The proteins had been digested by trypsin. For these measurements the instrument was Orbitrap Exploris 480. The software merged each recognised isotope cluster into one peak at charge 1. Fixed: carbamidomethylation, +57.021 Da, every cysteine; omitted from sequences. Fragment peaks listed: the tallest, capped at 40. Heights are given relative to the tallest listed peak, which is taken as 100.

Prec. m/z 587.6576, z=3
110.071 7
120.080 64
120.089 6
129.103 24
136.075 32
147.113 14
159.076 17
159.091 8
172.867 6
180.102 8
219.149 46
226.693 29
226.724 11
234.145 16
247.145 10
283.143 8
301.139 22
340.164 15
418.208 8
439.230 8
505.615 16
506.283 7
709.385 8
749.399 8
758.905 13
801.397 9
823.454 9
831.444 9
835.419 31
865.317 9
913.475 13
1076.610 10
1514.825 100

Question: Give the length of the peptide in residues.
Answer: Peptide length = 15 residues.

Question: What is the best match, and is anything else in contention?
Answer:
#1 VFPNQVLKPFLEDSK (secure)

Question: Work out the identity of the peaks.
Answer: imm(F) (120.080), y1-H2O (129.103), y1 (147.113), a2 (219.149), y2 (234.145), b2 (247.145), internal PNQ (340.164), y7++ (418.208), internal PNQV (439.230), y13+++ (505.615), y12++ (709.385), y13-NH3++ (749.399), y14++ (831.444), y7 (835.419), y9 (1076.610), y13 (1514.825)